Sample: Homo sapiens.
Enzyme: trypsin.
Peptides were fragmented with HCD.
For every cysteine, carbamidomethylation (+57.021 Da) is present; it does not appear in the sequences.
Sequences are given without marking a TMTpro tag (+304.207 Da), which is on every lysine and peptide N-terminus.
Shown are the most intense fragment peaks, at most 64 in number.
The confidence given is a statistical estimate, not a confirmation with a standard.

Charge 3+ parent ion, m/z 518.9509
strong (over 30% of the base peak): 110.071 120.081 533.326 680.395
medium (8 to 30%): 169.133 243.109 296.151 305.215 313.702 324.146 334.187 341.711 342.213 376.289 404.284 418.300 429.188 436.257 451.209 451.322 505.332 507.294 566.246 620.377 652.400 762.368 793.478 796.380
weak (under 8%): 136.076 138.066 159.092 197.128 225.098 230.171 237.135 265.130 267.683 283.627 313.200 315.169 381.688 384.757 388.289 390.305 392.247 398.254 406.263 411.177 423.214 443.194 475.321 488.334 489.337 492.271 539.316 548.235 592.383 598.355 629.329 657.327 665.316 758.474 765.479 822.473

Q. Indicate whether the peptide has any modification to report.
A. No modification to report.

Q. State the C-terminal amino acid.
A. Serine, S.

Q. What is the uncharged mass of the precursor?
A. M = (m/z − 1.00728) × 3 = 1553.831 Da.

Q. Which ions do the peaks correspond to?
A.
243.109 y2 +HS
429.188 y3 +W
566.246 y4 +H
283.627 y4++
665.316 y5 +V
762.368 y6 +P
381.688 y6++
404.284 b1 +V
533.326 b2 +E
680.395 b3 +F
793.478 b4 +L
225.098 y2-H2O
411.177 y3-H2O
548.235 y4-H2O
376.289 a1
505.332 a2
652.400 a3
765.479 a4
169.133 int. PV-CO
197.128 int. PV
237.135 int. VH
296.151 int. HW-CO
324.146 int. HW
334.187 int. PVH
423.214 int. VHW
657.327 int. PVHWH
110.071 H immonium
120.081 F immonium
159.092 W immonium
305.215 tag ion

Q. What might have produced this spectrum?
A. VEFLPVHWHS (very high)

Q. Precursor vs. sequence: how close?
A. Calculation gives m/z 518.9511, hence an error of -0.4 ppm.